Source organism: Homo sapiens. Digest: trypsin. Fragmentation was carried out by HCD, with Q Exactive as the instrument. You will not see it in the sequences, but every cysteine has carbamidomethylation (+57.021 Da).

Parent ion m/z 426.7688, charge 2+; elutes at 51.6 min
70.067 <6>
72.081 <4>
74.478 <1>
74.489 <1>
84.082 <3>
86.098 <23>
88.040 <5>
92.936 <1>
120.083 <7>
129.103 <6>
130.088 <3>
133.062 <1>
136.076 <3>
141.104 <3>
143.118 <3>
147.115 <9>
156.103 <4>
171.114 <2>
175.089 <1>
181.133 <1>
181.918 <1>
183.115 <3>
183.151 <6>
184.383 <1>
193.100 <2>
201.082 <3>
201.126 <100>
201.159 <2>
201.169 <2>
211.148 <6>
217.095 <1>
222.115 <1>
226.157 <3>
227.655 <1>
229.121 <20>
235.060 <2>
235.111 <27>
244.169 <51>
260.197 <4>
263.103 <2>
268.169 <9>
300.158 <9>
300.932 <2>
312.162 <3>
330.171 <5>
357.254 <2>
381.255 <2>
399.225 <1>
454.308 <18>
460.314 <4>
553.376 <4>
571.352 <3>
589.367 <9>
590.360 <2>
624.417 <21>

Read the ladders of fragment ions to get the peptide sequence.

The neutral mass is 851.523 Da for the 2+ precursor at m/z 426.7688.

From the C-terminus, the y series, with water plus one proton (19.018) as its origin:
y1 147.115: +128.097 = K
y2 244.169: +97.054 = P
y3 357.254: +113.085 = L/I
y4 454.308: +97.054 = P
y5 553.376: +99.068 = V
y6 624.417: +71.041 = A
MH+ - last y ion: 228.11 = a gap, perhaps D + L/I, or E + V

The b series goes from the N-terminus, and its starting value is a proton (1.007):
b2 229.121: +228.114 = a gap, perhaps D + L/I, or E + V
b3 300.158: +71.037 = A
b4 399.225: +99.067 = V

Sequence with mass gaps: <228.114>AVPLPK. Mass does not tell L from I, so L stands for either.

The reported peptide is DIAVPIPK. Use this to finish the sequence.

228.114 = DI (calculated 228.111)
Whole peptide: calculated 851.512 Da, measured 851.523.

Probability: 99%
Annotation:
- P immonium, 70.067
- V immonium, 72.081
- K-NH3 immonium, 84.082
- L/I immonium, 86.098
- a1, 88.040
- y1-H2O, 129.103
- y1-NH3, 130.088
- AV-CO internal, 143.118
- y1, 147.115
- AV internal, 171.114
- PI-CO internal, 183.151
- a2, 201.126
- PI internal, 211.148
- y2-H2O, 226.157
- y4 2+, 227.655
- b2, 229.121
- y2, 244.169
- AVP internal, 268.169
- b3, 300.158
- y3, 357.254
- IAVP internal, 381.255
- b4, 399.225
- y4, 454.308
- y5, 553.376
- y6, 624.417